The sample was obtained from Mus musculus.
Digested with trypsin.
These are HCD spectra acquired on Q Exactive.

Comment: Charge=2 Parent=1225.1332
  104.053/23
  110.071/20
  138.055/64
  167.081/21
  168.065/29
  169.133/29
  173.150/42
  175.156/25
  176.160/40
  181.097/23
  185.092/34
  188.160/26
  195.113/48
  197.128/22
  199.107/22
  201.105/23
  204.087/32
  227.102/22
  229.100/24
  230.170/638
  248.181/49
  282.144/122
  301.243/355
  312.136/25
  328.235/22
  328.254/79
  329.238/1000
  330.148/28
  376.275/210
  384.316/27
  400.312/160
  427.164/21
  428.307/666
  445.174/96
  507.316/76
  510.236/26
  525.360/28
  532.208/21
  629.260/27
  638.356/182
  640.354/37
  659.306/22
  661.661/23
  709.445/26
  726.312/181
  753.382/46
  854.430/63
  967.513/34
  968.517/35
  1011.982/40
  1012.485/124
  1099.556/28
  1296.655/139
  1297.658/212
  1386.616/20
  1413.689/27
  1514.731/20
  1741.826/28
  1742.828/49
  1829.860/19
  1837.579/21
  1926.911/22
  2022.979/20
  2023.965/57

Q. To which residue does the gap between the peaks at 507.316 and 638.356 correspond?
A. The peaks are 131.040 apart, matching methionine (M) with residue mass 131.040.

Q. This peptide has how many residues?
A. 18 residues long.

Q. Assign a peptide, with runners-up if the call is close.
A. (+229.16)-VVPPSPMTDPTMLTDMMK(+229.16) - 0.99

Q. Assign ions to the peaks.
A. b1+ = 329.238, b2+ = 428.307, intact tag = 230.170, a1+ = 301.243, y9+ isotope = 1297.658, y1+ = 376.275, y3+ = 638.356, a2+ = 400.312, y9+ = 1296.655, int(PPS) = 282.144, int(PMTD) = 445.174, y2+ = 507.316, y5+ = 854.430, int(PP) = 195.113, y4+ = 753.382, y6+ isotope = 968.517, y6+ = 967.513, int(PS) = 185.092, int(VP-CO) = 169.133, int(PMT) = 330.148, b3+ = 525.360, int(PSPMTD) = 629.260, int(PPSPM) = 510.236, b5+ = 709.445, int(PMT-H2O) = 312.136, int(PM) = 229.100, immonium M = 104.053, int(PT-H2O) = 181.097, int(PM-CO) = 201.105, int(PTMLTD) = 659.306, int(PT) = 199.107, int(VP) = 197.128, int(PS-H2O) = 167.081

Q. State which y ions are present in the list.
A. y1, y2, y3, y4, y5, y6 and y9.